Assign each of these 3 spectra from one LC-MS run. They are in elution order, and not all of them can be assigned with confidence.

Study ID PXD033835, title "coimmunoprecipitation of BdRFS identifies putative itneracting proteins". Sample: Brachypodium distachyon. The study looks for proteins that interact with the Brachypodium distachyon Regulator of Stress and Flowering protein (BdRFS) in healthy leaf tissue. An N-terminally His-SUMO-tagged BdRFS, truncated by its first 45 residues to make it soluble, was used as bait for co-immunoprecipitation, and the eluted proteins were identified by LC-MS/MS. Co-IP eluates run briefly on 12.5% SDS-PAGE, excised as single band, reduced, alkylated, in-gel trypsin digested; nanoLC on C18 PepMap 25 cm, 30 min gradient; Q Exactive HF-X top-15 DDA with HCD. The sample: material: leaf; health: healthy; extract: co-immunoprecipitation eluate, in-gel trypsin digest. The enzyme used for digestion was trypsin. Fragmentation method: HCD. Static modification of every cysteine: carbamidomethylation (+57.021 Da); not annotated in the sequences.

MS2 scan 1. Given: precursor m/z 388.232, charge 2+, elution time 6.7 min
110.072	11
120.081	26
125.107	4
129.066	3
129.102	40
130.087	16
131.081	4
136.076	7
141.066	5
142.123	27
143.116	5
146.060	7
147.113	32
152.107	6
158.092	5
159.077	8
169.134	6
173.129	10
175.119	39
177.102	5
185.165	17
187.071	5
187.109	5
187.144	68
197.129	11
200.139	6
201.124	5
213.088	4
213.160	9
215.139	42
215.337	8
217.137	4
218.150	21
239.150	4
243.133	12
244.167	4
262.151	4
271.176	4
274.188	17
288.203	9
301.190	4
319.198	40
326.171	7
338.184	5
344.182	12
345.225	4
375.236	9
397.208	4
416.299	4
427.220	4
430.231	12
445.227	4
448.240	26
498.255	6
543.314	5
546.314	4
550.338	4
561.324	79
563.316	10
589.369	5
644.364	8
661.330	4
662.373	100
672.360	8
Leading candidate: ITLETAK
Match probability: 98%
Annotated peaks: y1-H2O 129.102; y1-NH3 130.087; y1 147.113; a2 187.144; b2-H2O 197.129; y2-H2O 200.139; y2-NH3 201.124; b2 215.139; y2 218.150; int. LE 243.133; y3-H2O 301.190; y3 319.198; int. TLE-H2O 326.171; int. TLE 344.182; y4-H2O 430.231; int. TLET 445.227; y4 448.240; y5-H2O 543.314; y5 561.324; y6-H2O 644.364; y6 662.373

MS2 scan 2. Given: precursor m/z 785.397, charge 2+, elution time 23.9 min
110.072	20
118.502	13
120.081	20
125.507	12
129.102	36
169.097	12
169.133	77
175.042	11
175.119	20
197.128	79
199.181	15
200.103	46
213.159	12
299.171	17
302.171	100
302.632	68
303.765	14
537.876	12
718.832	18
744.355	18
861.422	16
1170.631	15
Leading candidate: unknown

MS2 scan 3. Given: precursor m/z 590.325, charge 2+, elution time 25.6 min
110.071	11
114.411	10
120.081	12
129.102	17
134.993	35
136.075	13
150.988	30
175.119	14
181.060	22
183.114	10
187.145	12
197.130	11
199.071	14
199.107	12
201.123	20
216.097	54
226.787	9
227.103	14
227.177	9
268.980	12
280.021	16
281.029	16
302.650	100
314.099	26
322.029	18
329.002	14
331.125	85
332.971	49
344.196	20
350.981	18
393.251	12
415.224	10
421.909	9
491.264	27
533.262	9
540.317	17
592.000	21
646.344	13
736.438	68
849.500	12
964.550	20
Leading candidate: SQDIPVFFVK
Match probability: 90%
Annotated peaks: F immonium 120.081; y1-H2O 129.102; b2-NH3 199.071; b2 216.097; b3-NH3 314.099; b3 331.125; int. PVF 344.196; y3 393.251; int. PVFF 491.264; y4 540.317; y6 736.438; y8 964.550